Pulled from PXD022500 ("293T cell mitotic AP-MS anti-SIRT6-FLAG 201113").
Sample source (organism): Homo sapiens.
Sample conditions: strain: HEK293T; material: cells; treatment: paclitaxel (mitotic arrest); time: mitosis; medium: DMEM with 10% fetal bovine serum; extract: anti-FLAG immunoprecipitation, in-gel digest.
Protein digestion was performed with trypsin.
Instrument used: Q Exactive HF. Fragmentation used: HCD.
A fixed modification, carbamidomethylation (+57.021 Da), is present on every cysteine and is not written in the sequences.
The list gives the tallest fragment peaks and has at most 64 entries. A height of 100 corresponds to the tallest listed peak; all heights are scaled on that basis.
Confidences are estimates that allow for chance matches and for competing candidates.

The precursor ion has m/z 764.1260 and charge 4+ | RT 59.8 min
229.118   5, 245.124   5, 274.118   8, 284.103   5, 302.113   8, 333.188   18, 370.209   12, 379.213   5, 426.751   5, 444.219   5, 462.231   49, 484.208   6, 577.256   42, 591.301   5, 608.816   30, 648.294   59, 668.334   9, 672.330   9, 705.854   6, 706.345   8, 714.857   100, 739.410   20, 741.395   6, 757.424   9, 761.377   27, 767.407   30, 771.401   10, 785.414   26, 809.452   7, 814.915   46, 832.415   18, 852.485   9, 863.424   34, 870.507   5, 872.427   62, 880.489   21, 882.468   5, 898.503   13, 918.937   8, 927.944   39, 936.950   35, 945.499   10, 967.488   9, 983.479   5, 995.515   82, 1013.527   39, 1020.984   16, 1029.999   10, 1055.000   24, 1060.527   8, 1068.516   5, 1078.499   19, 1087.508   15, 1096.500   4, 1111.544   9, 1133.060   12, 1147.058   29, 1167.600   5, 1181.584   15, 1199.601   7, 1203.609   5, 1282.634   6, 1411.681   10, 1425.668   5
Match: no confident match
Observed mass: 3052.475 Da